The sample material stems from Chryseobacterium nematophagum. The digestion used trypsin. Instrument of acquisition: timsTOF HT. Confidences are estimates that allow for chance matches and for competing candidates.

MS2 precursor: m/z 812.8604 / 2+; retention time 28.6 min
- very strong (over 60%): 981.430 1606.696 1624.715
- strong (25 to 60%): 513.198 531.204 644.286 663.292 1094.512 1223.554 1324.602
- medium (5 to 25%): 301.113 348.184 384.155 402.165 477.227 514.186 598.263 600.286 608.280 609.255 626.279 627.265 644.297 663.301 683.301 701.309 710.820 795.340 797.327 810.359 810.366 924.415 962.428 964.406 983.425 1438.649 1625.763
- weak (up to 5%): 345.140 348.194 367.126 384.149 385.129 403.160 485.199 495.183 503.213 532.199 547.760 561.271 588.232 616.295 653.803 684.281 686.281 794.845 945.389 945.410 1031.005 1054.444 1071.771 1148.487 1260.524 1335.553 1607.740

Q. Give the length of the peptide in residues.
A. It has 16 residues.

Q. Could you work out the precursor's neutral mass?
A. The neutral mass is 1623.706 Da, from (m/z − 1.00728) × 2.

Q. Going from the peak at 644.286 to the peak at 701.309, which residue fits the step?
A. The observed gap, 57.023, agrees with the residue mass of glycine (G), 57.021.

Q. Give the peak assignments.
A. 348.184 y4; 477.227 y5 +E; 663.292 y7 +GE; 810.366 y8 +F; 924.415 y9 +N; 981.430 y10 +G; 1094.512 y11 +I; 547.760 y11^2; 1223.554 y12 +E; 1324.602 y13 +T; 1438.649 y14 +N; 301.113 b3 +GEN; 402.165 b4 +T; 531.204 b5 +E; 644.286 b6 +I; 701.309 b7 +G; 962.428 b9 +NF; 1148.487 b11 +GE; 964.406 y10-NH3; 653.803 y13-H2O^2; 710.820 y14-H2O^2; 384.149 b4-H2O; 385.129 b4-NH3; 513.198 b5-H2O; 514.186 b5-NH3; 626.279 b6-H2O; 627.265 b6-NH3; 683.301 b7-H2O; 684.281 b7-NH3; 797.327 b8-H2O; 945.389 b9-NH3; 1260.524 b12-NH3; 503.213 a5; 616.295 a6; 1624.715 p; 345.140 internal ENT

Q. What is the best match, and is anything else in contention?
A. GENTEIGNFGEEGSGK - 0.99